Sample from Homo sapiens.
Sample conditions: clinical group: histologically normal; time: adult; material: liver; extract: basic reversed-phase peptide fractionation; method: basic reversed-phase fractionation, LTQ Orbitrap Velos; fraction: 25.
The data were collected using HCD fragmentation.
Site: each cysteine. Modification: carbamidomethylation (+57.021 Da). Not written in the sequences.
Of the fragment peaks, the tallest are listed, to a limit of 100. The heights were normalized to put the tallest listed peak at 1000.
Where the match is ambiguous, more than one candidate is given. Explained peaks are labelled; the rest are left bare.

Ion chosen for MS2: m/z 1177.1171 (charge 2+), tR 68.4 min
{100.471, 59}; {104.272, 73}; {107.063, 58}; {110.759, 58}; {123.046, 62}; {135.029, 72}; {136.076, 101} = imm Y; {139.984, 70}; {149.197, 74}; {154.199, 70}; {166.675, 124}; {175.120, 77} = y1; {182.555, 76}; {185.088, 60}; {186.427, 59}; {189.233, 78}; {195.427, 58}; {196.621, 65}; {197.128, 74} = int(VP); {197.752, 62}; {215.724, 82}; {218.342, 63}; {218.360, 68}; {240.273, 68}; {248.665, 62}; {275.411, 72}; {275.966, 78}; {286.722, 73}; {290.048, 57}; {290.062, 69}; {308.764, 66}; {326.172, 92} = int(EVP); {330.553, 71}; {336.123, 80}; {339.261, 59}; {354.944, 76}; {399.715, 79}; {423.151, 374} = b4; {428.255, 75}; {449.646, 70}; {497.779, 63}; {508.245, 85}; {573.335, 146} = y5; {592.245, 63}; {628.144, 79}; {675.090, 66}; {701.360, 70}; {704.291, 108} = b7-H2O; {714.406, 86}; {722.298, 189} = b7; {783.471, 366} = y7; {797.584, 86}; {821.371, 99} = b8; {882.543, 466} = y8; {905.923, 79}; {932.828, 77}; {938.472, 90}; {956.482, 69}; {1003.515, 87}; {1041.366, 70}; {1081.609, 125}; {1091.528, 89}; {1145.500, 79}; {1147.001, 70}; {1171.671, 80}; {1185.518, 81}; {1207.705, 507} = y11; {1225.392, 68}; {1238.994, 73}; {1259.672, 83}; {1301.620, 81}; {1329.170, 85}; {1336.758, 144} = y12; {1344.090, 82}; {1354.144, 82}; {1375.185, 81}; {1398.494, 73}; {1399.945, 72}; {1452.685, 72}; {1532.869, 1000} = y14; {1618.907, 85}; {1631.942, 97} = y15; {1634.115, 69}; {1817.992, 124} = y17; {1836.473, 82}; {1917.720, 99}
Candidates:
1. SDYGIGEVPVEPLDVPLPSTIR 90%
Modifications: none
Molecular formula: C106H169N25O35
Monoisotopic mass: 2352.2213 Da
Intensity explained: 43%
Backbone bonds with an ion: 10 of 21
Protein match: Bifunctional coenzyme A synthase (COASY, Q13057)
Residues: 154-175
Protein's organism: Homo sapiens
Precursor neutral mass: 2352.220 Da
Residues the ladder does not order: S1-G4, G6-E7, P9-V10, P12-D14, P16-L17, P18-I21